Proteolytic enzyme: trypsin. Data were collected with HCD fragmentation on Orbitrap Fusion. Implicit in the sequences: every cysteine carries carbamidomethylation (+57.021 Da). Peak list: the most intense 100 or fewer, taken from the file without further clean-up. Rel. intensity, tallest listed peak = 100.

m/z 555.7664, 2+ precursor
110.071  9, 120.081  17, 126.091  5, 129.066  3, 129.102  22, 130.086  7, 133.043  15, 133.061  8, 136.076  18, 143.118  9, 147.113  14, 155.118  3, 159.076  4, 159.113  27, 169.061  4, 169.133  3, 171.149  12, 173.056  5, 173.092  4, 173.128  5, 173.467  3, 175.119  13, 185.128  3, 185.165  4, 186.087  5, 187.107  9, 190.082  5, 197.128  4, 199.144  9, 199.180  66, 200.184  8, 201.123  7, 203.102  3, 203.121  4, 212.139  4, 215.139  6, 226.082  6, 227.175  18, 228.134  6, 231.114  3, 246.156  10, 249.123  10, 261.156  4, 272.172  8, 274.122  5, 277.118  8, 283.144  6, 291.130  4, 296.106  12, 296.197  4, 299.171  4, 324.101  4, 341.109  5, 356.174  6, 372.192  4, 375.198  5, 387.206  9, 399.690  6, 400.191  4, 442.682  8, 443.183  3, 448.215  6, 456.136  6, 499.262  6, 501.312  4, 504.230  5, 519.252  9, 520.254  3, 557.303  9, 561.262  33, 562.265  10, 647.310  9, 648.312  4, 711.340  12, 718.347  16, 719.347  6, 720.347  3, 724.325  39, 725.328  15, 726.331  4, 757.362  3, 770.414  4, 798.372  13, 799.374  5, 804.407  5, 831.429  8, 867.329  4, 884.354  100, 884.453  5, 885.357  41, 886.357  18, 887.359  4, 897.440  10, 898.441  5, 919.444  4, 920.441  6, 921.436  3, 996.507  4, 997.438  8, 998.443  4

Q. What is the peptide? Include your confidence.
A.
  LICYGEEAR (0.99)

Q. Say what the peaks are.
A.
| m/z | ion |
|---|---|
| 175.119 | y1 |
| 246.156 | y2 |
| 375.198 | y3 |
| 561.262 | y5 |
| 724.325 | y6 |
| 884.354 | y7 |
| 442.682 | y7++ |
| 997.438 | y8 |
| 227.175 | b2 |
| 387.206 | b3 |
| 867.329 | y7-NH3 |
| 199.180 | a2 |
| 133.043 | Imm-C(cam) |
| 136.076 | Imm-Y |
| 200.184 | a2 13C |
| 443.183 | y7++ 13C |
| 562.265 | y5 13C |
| 725.328 | y6 13C |
| 726.331 | y6 13C2 |
| 885.357 | y7 13C |
| 886.357 | y7 13C2 |
| 887.359 | y7 13C3 |
| 998.443 | y8 13C |

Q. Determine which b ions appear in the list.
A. b2 and b3.